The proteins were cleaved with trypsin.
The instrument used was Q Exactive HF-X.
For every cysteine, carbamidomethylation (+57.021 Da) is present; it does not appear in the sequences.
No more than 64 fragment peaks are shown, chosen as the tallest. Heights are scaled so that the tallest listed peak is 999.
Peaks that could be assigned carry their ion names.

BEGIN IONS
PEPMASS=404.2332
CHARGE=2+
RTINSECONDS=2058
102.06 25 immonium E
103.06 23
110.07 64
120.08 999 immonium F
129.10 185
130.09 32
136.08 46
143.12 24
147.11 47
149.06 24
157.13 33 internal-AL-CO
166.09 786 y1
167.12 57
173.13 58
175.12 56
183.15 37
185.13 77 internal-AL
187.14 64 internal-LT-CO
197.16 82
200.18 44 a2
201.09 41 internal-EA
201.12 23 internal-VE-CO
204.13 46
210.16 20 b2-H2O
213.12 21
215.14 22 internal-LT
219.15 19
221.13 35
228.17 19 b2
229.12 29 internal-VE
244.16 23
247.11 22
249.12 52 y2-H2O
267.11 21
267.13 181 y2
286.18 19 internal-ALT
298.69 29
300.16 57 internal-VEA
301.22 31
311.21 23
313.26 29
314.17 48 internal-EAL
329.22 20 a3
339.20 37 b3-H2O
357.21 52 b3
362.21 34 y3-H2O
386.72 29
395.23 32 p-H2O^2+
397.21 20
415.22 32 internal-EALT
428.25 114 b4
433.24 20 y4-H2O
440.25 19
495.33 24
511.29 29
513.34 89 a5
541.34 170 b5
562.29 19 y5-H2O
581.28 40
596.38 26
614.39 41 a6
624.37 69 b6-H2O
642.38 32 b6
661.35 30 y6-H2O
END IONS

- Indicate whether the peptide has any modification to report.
  None.

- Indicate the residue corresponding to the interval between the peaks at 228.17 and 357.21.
  The difference is 129.04, which corresponds to glutamate (E), residue mass 129.04.

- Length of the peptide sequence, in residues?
  Its length is 7 residues.

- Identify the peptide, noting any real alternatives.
  KVEALTF (0.98)

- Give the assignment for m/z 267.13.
  The peak at m/z 267.13 is the ion y2, which here means the last 2 residues (TF), charge 1+.